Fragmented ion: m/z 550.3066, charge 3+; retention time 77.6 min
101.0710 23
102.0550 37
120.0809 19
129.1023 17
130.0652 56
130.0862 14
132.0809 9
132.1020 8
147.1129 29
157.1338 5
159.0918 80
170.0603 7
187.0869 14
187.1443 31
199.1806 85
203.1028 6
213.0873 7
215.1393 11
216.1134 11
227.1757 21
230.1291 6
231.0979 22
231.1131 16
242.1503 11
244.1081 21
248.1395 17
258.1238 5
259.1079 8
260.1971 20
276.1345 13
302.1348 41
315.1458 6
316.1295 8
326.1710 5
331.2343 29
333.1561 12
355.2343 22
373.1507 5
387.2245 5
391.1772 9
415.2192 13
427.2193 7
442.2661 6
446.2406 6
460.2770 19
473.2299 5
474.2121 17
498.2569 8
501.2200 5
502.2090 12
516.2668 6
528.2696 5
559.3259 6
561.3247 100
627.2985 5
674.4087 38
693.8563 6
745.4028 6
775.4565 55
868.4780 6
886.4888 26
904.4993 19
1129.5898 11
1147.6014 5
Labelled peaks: 147.11 [y1 +K]; 260.20 [y2 +L]; 331.23 [y3 +A]; 460.28 [y4 +E]; 561.32 [y5 +T]; 674.41 [y6 +I]; 775.46 [y7 +T]; 904.50 [y8 +E]; 1147.60 [y10 +GW]; 227.18 [b2 +LI]; 355.23 [b3 +Q]; 559.33 [b5 +FG]; 745.40 [b6 +W]; 129.10 [y1-H2O]; 130.09 [y1-NH3]; 442.27 [y4-H2O]; 886.49 [y8-H2O]; 1129.59 [y10-H2O]; 199.18 [a2]; 187.14 [internal-TI-CO]; 203.10 [internal-ET-CO]; 213.09 [internal-ET-H2O]; 215.14 [internal-TI]; 216.11 [internal-GW-CO]; 231.10 [internal-ET]; 242.15 [internal-IQ]; 244.11 [internal-GW]; 248.14 [internal-QF-CO]; 276.13 [internal-QF]; 302.13 [internal-TEA]; 316.13 [internal-WE]; 333.16 [internal-QFG]; 373.15 [internal-GWE]; 391.18 [internal-FGW]; 415.22 [internal-ITEA]; 446.24 [internal-IQFG]; 101.07 [Imm-Q]; 102.06 [Imm-E]; 120.08 [Imm-F]; 159.09 [Imm-W]
Plausible peptides:
1. LIQFGWETITEALK - almost certain, 99%
Mods: none; Monoisotopic mass: 1647.8872 Da; Precursor error: +6.5 ppm; Bond coverage: 12 of 13; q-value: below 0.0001; Measured neutral mass: 1647.898 Da

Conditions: Cleavage enzyme: trypsin. Precursor fragmentation: HCD.